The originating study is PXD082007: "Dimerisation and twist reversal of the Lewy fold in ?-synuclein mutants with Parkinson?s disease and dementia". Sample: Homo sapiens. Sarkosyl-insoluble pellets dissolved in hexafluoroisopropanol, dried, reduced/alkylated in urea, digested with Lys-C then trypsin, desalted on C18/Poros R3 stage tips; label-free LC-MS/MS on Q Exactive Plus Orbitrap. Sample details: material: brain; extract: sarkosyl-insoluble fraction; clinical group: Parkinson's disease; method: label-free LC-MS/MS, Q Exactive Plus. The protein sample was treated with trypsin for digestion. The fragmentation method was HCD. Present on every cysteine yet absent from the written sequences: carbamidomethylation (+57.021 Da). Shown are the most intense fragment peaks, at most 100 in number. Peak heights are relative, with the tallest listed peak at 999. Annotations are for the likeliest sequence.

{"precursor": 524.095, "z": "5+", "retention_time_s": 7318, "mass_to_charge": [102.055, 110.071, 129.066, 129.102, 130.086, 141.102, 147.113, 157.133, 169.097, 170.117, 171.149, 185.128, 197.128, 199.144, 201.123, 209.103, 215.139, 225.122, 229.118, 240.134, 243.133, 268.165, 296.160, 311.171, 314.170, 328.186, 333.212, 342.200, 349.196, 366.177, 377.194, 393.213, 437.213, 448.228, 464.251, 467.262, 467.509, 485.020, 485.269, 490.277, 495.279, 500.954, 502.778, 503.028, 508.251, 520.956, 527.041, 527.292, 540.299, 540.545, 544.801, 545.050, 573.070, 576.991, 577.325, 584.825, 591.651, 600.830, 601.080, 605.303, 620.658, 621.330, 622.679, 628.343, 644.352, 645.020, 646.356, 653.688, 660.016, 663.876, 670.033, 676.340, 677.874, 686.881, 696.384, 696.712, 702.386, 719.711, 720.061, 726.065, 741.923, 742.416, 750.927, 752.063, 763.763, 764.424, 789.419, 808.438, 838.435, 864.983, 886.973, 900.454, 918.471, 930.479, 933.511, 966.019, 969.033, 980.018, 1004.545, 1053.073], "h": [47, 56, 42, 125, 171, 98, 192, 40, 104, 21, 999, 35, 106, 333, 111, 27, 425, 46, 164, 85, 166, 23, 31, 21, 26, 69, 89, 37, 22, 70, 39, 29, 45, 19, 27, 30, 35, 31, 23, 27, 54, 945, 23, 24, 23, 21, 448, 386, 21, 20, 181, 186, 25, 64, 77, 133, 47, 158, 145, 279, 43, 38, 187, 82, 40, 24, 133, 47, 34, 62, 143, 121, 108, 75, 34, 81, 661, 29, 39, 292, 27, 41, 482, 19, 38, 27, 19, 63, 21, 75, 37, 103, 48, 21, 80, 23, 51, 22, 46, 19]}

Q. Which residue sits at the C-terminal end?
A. Lysine, written K.

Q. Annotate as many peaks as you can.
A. {"y1": 147.11, "y3": 333.21, "y13++": 750.93, "y13+++": 500.95, "y14++": 808.44, "y15++": 864.98, "y15+++": 576.99, "y16++": 933.51, "y16+++": 622.68, "y17++": 969.03, "y17+++": 646.36, "y18++": 1004.55, "y18+++": 670.03, "y19++": 1053.07, "y19+++": 702.39, "y20+++": 726.07, "y21+++": 763.76, "b2": 199.14, "b3": 328.19, "y1-H2O": 129.10, "y1-NH3": 130.09, "y13-H2O++": 741.92, "y13-NH3++": 742.42, "a2": 171.15, "AP-CO internal": 141.10, "IA-CO internal": 157.13, "AP internal": 169.10, "IA internal": 185.13, "LT-H2O internal": 197.13, "VE-CO internal": 201.12, "AH internal": 209.10, "LT internal": 215.14, "EI-H2O internal": 225.12, "VE internal": 229.12, "APA internal": 240.13, "EI internal": 243.13, "EIA-H2O internal": 296.16, "APAA internal": 311.17, "EIA internal": 314.17, "VEI internal": 342.20, "HLD internal": 366.18, "PAAH internal": 377.19, "AHLD internal": 437.21, "PAAHL internal": 490.28, "PAAHLD internal": 605.30, "immonium E": 102.06, "immonium H": 110.07, "y15+++ isotope": 577.33}

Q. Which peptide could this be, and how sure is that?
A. VVEIAPAAHLDPQLRTRLTSDSVK
Estimated confidence: 0.99